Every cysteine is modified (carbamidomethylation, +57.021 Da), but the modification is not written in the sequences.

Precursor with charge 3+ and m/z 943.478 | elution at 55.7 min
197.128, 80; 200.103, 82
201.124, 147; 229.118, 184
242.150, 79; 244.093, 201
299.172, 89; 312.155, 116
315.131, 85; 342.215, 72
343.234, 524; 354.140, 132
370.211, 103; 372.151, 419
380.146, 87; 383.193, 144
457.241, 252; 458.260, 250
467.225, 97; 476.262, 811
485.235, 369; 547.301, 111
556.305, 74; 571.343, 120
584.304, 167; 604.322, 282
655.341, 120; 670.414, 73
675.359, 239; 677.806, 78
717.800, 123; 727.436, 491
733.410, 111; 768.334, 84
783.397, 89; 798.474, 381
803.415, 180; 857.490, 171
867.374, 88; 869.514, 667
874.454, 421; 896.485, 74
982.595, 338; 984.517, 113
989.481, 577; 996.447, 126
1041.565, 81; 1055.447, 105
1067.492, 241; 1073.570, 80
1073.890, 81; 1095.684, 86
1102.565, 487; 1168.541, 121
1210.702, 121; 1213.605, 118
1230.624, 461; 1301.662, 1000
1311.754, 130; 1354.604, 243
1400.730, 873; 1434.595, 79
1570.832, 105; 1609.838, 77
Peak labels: AAG internal 200.103 | a2 201.124 | b2 229.118 | AAGV internal 299.172 | DPV internal 312.155 | y3 343.234 | YTD internal 380.146 | y4 458.260 | y5 571.343 | y6 670.414 | b14 2+ 677.806 | y7 727.436 | y8 798.474 | b17 2+ 867.374 | y9 869.514 | y10 982.595 | b10 996.447 | b11 1067.492 | y11 1095.684 | b12 1168.541 | y12 1210.702 | y13 1311.754 | b14 1354.604
Interpretation: DLAPGHGYNAATGEYTDLIAAGVIDPVK, secure
Mods: none
Elemental formula: C126H194N32O42
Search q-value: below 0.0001
Source protein: Chaperonin GroEL 1 (groEL1, Q0RRL9)
Location: 469-496
Protein's organism: Frankia alni
Precursor neutral mass: 2827.412 Da
Residues whose order the peaks leave open: D1-L2, A3-A10, G13-E14, P26-K28

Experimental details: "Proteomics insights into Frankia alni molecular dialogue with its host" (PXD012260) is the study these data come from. Sample origin: Frankia alni ACN14a. Digestion enzyme: trypsin. What were the spectra measured on? Q Exactive.